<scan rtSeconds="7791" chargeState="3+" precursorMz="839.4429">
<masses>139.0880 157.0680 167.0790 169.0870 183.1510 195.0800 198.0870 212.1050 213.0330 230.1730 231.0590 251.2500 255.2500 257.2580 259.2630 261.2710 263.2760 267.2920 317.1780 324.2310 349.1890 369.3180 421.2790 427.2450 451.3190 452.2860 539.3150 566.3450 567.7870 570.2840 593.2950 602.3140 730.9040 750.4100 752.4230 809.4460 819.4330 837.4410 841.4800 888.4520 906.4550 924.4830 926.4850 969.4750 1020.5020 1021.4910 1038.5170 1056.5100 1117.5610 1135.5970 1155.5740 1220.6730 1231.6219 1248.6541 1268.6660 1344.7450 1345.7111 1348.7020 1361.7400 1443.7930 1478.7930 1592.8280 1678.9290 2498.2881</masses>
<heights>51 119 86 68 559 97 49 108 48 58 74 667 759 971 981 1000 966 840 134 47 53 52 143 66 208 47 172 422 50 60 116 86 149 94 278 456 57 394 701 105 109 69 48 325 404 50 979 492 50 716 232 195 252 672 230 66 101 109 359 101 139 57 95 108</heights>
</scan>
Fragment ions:
m/z 451.3190: y1
m/z 566.3450: y2
m/z 752.4230: y3
m/z 809.4460: y4
m/z 969.4750: y5
m/z 1056.5100: y6
m/z 1155.5740: y7
m/z 1268.6660: y8
m/z 1478.7930: y10
m/z 1592.8280: y11
m/z 452.2860: b1
m/z 539.3150: b2
m/z 750.4100: b4
m/z 837.4410: b5
m/z 924.4830: b6
m/z 1038.5170: b7
m/z 1248.6541: b9
m/z 1361.7400: b10
m/z 730.9040: y10-H2O(2+)
m/z 819.4330: b5-H2O
m/z 906.4550: b6-H2O
m/z 1020.5020: b7-H2O
m/z 1021.4910: b7-NH3
m/z 1117.5610: b8-H2O
m/z 1231.6219: b9-NH3
m/z 1443.7930: b11-NH3
Sequences that fit:
#1 (tmtpro)-FSPNSSNPIIVSC(cam)GWDK(tmtpro): near certain
PTMs: a TMTpro tag on the N-terminus, carbamidomethylation on C13 and a TMTpro tag on K17; Elemental formula: C100[13C]14H176N24[15N]4O33S; Monoisotopic mass: 2515.3026 Da; Bonds covered: 14 of 16; Measured neutral mass: 2515.307 Da

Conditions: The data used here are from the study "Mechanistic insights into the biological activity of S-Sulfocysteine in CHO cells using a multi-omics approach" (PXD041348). The sample was taken from Cricetulus griseus. Recorded for this sample: run type: fraction series; strain: CHO-K1 GS; material: cells; extract: tryptic peptides, high pH reversed-phase fraction; fraction: fraction 4. Proteins were proteolysed with trypsin. The spectra were recorded on timsTOF Pro.